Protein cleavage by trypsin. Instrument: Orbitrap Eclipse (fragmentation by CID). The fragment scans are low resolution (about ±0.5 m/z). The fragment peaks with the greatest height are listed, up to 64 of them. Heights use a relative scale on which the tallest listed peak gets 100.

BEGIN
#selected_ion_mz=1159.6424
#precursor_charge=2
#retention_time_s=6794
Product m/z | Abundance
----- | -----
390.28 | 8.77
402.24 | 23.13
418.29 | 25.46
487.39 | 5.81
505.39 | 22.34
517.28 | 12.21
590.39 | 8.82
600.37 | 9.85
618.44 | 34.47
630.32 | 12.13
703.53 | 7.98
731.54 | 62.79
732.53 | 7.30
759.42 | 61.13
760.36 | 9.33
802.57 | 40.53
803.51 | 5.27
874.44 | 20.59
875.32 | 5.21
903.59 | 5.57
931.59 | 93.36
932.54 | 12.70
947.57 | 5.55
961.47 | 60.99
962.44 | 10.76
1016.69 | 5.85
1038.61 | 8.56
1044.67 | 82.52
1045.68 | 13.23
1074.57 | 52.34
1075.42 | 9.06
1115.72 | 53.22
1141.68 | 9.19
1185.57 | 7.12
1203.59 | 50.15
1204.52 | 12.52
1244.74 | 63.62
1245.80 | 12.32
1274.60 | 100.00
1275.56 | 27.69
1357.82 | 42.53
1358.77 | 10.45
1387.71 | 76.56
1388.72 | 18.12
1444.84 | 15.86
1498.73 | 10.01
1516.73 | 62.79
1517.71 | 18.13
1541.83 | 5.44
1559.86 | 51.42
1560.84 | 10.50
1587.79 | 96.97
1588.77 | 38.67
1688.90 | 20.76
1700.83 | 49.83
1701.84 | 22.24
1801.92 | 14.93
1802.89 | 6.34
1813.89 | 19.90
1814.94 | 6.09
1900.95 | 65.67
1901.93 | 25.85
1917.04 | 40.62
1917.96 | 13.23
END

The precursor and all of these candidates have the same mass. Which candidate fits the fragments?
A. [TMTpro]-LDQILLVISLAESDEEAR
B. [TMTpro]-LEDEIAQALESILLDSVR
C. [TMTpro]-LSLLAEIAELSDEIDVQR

C

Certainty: 0.99
Fragment matches: 1274.60 [y11], 1587.79 [y14], 931.59 [b6], 1044.67 [b7], 1387.71 [y12], 1900.95 [y17], 1244.74 [b9], 731.54 [b4], 1516.73 [y13], 759.42 [y6], 961.47 [y8], 1115.72 [b8], 1074.57 [y9], 1559.86 [b12], 1203.59 [y10], 1700.83 [y15], 1357.82 [b10], 1917.04 [b15], 802.57 [b5], 1588.77 [y14+i], 618.44 [b3], 1275.56 [y11+i], 1901.93 [y17+i], 418.29 [b1], 402.24 [y3], 505.39 [b2], 1701.84 [y15+i], 1688.90 [b13], 874.44 [y7], 1813.89 [y16], 1517.71 [y13+i], 1388.72 [y12+i], 1444.84 [b11], 1801.92 [b14], 1045.68 [b7+i], 1917.96 [b15+i], 932.54 [b6+i], 1204.52 [y10+i], 1245.80 [b9+i], 517.28 [y4], 630.32 [y5], 962.44 [y8+i], 1560.84 [b12+i], 1358.77 [b10+i], 1498.73 [y13-H2O], 600.37 [b3-H2O], 760.36 [y6+i], 1075.42 [y9+i], 590.39 [a3], 390.28 [a1], 703.53 [a4], 732.53 [b4+i], 1185.57 [y10-H2O], 1802.89 [b14+i], 1814.94 [y16+i], 1016.69 [a7], 487.39 [b2-H2O], 903.59 [a6], 1541.83 [b12-H2O], 803.51 [b5+i], 875.32 [y7+i]